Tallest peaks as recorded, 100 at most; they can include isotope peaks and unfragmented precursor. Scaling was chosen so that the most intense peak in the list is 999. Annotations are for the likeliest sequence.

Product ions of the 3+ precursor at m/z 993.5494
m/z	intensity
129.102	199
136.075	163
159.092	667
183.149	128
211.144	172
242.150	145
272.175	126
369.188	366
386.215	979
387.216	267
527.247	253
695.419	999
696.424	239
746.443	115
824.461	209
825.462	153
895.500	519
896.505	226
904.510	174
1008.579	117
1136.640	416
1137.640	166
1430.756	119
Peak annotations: immonium Y (136.08), immonium W (159.09), PL-CO internal (183.15), PL internal (211.14), LGA internal (242.15), y4-NH3+ (369.19), y4+ (386.22), y4+ iso1 (387.22), PSNID internal (527.25), y7+ (695.42), y7+ iso1 (696.42), b6+ (746.44), y8+ (824.46), y8+ iso1 (825.46), y9+ (895.50), y9+ iso1 (896.51), b8+ (904.51), y10+ (1008.58), y12+ (1136.64), y12+ iso1 (1137.64), b13+ (1430.76)
Call: KLLDLYGTPSNIDIWLGAIAEPLVPGGR
How sure: high, 90%
Chemical formula: C138H220N34O39
Calculated monoisotopic mass: 2977.6277 Da
Error: -0.4 ppm
Backbone bonds with an ion: 9 of 27
Protein: Lactoperoxidase (Lpo, A0ABK0KX43)
Measured neutral mass: 2977.626 Da
Order not fixed by the main ion series: K1-Y6, G7-T8, P9-D13, I14-L16, G17-A18, P22-V24, P25-R28

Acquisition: The material is from Rattus norvegicus. The proteins were cleaved with trypsin.